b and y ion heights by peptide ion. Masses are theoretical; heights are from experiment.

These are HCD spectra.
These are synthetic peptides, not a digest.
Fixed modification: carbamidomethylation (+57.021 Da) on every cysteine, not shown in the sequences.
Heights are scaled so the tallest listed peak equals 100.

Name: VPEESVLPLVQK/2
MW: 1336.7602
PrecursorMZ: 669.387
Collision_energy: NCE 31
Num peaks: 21
147.113 45 y1
197.128 31 b2
275.171 28 y2
326.171 13 b3
374.240 15 y3
455.214 11 b4
487.324 3 y4
542.246 16 b5
584.377 100 y5
619.853 84 y11^2+
641.314 9 b6
697.461 46 y6
754.398 12 b7
796.529 11 y7
851.451 3 b8
883.561 29 y8
964.535 8 b9
1012.604 45 y9
1063.603 1 b10
1141.646 36 y10
1238.699 12 y11

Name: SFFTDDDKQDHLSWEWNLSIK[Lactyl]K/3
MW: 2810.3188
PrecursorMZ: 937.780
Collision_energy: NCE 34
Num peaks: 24
147.113 21 y1
235.108 76 b2
347.229 100 y2
382.176 11 b3
460.313 20 y3
483.224 4 b4
547.345 32 y4
660.429 14 y5
668.776 11 b11^2+
725.318 5 b12^2+
774.472 16 y6
864.441 5 y13^2+
926.395 8 b15^2+
960.551 23 y7
1089.594 12 y8
1107.545 5 y17^2+
1165.058 5 y18^2+
1199.485 13 b10
1275.673 7 y9
1336.544 8 b11
1362.705 29 y10
1475.789 7 y11
1536.660 5 b13
1612.848 7 y12

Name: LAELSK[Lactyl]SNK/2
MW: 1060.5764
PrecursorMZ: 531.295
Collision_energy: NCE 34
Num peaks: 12
147.113 32 y1
185.128 97 b2
261.156 16 y2
314.171 34 b3
318.172 4 y5^2+
348.188 38 y3
548.304 24 y4
635.336 79 y5
748.420 61 y6
877.463 100 y7
915.478 11 b8
948.500 64 y8

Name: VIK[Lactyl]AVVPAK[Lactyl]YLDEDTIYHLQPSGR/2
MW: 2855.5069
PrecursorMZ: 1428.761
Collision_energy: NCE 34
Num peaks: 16
175.119 8 y1
213.160 8 b2
413.276 84 b3
416.225 59 y4
484.313 100 b4
544.284 25 y5
583.381 43 b5
657.368 20 y6
682.450 5 b6
794.427 21 y7
957.490 23 y8
1171.622 30 y10
1286.649 10 y11
1415.691 24 y12
1530.718 8 y13
1643.802 10 y14

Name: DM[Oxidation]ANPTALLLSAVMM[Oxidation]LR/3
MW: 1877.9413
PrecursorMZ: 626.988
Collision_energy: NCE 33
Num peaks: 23
175.119 23 y1
263.070 24 b2
288.203 10 y2
333.177 4 y5^2+
334.107 9 b3
412.212 5 y7^2+
435.238 8 y3
448.150 20 b4
566.279 39 y4
617.357 4 y11^2+
646.250 5 b6
665.347 47 y5
717.287 67 b7
736.384 38 y6
773.428 1 y14^2+
823.416 100 y7
830.371 73 b8
936.501 48 y8
943.455 24 b9
1049.585 12 y9
1056.539 1 b10
1162.669 3 y10
1233.706 2 y11

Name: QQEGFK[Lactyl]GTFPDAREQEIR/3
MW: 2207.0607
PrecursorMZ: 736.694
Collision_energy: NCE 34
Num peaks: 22
175.119 22 y1
257.124 6 b2
288.203 38 y2
386.167 2 b3
417.246 2 y3
451.246 75 y7^2+
508.760 3 y8^2+
545.304 5 y4
557.286 14 y9^2+
630.820 13 y10^2+
674.347 4 y5
681.344 11 y11^2+
709.855 100 y12^2+
790.373 1 b6
809.913 47 y13^2+
847.394 2 b7
883.447 12 y14^2+
901.485 10 y7
911.958 43 y15^2+
976.479 45 y16^2+
1040.508 3 y17^2+
1113.565 3 y9

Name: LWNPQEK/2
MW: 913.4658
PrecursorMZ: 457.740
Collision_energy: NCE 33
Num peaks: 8
147.113 15 y1
276.155 13 y2
300.171 24 b2
404.214 8 y3
414.214 2 b3
501.267 100 y4
615.310 65 y5
801.389 22 y6

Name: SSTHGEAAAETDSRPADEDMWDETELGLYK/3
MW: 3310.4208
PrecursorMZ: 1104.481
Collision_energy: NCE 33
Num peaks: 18
147.113 47 y1
310.176 100 y2
413.178 37 b4
423.260 26 y3
470.199 23 b5
480.282 61 y4
593.366 39 y5
599.242 37 b6
670.279 36 b7
741.316 23 b8
812.353 22 b9
964.399 20 b19^2+
1029.919 24 b20^2+
1067.526 15 y9
1077.986 23 y18^2+
1157.471 21 b12
1421.622 16 y25^2+
1450.132 32 y26^2+